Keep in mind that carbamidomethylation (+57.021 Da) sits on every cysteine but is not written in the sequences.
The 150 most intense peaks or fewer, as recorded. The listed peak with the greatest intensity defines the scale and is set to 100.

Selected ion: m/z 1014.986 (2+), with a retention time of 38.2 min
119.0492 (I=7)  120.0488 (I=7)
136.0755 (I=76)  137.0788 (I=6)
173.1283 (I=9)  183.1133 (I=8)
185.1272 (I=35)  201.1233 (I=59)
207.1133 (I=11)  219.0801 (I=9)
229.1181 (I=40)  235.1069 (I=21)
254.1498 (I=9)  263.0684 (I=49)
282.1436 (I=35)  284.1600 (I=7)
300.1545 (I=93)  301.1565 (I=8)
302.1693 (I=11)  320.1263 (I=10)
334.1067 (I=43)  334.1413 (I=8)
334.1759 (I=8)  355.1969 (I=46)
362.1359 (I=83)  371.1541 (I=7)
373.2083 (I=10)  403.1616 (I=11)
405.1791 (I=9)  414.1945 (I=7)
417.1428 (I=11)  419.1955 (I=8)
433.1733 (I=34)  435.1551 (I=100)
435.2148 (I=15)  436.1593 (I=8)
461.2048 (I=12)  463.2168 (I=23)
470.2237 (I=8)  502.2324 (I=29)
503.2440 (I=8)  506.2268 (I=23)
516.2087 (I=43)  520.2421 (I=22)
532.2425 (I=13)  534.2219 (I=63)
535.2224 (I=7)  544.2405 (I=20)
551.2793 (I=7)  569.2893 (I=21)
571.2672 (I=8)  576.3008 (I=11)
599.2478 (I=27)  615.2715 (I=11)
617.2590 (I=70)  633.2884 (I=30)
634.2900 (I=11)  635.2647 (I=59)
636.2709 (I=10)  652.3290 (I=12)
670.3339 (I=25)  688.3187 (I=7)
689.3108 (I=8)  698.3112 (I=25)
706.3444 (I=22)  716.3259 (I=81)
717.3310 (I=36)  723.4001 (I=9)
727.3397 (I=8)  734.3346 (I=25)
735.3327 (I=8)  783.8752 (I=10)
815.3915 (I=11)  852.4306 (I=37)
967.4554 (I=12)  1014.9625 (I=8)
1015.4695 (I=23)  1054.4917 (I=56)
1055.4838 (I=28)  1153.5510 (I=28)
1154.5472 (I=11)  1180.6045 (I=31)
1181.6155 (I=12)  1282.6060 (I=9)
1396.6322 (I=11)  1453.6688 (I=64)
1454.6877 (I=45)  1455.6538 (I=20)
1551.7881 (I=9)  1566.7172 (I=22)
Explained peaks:
136.0755	immonium Y
137.0788	immonium Y isotope
185.1272	y1
201.1233	a2
229.1181	b2
282.1436	b3-18
300.1545	b3
301.1565	b3 isotope
334.1759	internal VAY
403.1616	internal ECL
414.1945	internal LGNE
463.2168	b4
576.3008	b5
633.2884	y10-17^2
723.4001	y5
727.3397	y12^2
783.8752	y13^2
852.4306	y6
967.4554	y7
1054.4917	y8
1153.5510	y9
1154.5472	y9 isotope
1282.6060	y10
1396.6322	y11
1453.6688	y12
Shortlist:
- EVAYLGNEVSDEECLK(+8.01)R(+10.01) (near certain)
Mods: a heavy SILAC label on K16 and a heavy SILAC label on R17
Intensity explained: 32%
Backbone bonds with an ion: 12 of 16
Protein match: N-acylneuraminate cytidylyltransferase (CMAS, Q8NFW8)
Organism: Homo sapiens
Residues whose order the peaks leave open: E1-V2, E13-K16

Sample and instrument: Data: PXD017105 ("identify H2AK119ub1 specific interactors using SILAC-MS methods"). The analysed material came from Homo sapiens. Experimental condition: strain: HEK293T; material: nuclear extract pull-down; extract: mononucleosome pull-down, in-gel digest; bait: H2AK119ub1 mononucleosome and unmodified H2A mononucleosome mixed. Peptides were generated by digestion with trypsin. Acquired on Q Exactive with HCD.